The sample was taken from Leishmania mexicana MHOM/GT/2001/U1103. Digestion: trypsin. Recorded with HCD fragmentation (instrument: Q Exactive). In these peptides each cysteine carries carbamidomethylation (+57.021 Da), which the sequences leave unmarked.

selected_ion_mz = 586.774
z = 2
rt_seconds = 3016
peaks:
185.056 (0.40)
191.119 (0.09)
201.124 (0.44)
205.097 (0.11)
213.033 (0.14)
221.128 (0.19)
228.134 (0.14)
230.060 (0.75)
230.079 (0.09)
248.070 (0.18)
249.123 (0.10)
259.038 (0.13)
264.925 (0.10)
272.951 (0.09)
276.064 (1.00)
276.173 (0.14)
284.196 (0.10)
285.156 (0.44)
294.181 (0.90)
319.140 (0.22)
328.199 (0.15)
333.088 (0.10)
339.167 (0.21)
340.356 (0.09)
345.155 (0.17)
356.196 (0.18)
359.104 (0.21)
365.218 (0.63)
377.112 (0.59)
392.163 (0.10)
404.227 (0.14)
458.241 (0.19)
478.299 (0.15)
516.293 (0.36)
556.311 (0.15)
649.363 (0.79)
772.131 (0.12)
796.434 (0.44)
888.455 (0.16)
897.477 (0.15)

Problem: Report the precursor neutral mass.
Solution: Neutral mass: 1171.533 Da; formula: (m/z − 1.00728) × 2.

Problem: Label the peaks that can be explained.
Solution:
294.181: y2
365.218: y3
478.299: y4
649.363: y6
796.434: y7
897.477: y8
276.064: b2
377.112: b3
359.104: b3-H2O
248.070: a2
205.097: int FG
221.128: int TF-CO
228.134: int NL
249.123: int TF
285.156: int GNL
319.140: int FGN

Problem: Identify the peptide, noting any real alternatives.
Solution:
1) CDTFGNLAFK (confidence 99%)

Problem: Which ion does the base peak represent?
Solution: m/z: 276.064 | Ion: b2 | Description: the first 2 residues (CD), charge 1+